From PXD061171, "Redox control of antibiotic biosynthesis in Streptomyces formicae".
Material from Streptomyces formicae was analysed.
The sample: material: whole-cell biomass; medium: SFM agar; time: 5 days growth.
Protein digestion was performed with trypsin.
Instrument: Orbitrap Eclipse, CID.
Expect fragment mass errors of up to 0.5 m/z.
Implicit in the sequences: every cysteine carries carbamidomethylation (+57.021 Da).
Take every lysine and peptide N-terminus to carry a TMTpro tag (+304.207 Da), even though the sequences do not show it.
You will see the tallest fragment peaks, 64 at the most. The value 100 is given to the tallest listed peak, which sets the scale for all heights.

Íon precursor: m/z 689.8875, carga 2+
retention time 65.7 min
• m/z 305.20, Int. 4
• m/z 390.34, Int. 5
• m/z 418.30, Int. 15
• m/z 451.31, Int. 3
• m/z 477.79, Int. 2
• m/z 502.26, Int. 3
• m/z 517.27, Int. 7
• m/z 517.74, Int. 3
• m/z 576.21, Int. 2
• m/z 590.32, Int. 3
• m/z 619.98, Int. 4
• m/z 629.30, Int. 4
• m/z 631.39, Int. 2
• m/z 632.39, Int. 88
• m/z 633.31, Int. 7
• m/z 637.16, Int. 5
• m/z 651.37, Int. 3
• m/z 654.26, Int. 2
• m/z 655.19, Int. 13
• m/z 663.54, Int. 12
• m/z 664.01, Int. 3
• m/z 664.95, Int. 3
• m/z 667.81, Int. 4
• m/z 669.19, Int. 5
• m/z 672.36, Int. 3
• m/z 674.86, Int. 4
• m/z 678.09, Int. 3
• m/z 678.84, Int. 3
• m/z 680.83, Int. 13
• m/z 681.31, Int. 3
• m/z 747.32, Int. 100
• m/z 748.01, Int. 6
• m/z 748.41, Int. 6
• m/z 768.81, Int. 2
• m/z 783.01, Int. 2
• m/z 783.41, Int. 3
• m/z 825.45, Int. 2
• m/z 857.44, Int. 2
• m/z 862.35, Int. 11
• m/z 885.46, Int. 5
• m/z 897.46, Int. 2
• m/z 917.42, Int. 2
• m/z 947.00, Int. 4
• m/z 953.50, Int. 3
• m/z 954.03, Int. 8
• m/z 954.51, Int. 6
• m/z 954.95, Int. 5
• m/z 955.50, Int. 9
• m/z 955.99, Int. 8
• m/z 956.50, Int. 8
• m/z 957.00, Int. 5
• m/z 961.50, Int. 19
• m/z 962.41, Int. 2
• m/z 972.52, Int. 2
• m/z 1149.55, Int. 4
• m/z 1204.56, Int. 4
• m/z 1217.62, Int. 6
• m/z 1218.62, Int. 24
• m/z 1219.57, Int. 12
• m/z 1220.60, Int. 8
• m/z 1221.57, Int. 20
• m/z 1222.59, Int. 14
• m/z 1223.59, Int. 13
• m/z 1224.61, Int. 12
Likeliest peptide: LVDGPVSMTR
Chance of being right: 0.99
Mods: only the fixed ones; Molecular formula: C53[13C]7H104N14[15N]2O18S; Precursor error: -0.5 ppm; Intensity explained: 52%; Cleavages seen: 6 of 9; From protein: RND multidrug efflux transporter, Acriflavin resistance protein (KY5_2148c, A0A291Q6M6); Residues: 791-800; Taxon: Streptomyces formicae; Stretches of unproven order: G4-V6, M8-T9
What each peak is: 390.34 [a1]; 418.30 [b1]; 517.27 [b2]; 576.21 [y5-17]; 632.39 [b3]; 633.31 [b3 13C]; 680.83 [prec-18^2]; 747.32 [y7]; 862.35 [y8]; 885.46 [b6]; 954.51 [b7-18]; 955.50 [b7-17]; 961.50 [y9]; 962.41 [y9 13C]; 972.52 [b7]; 1204.56 [b9]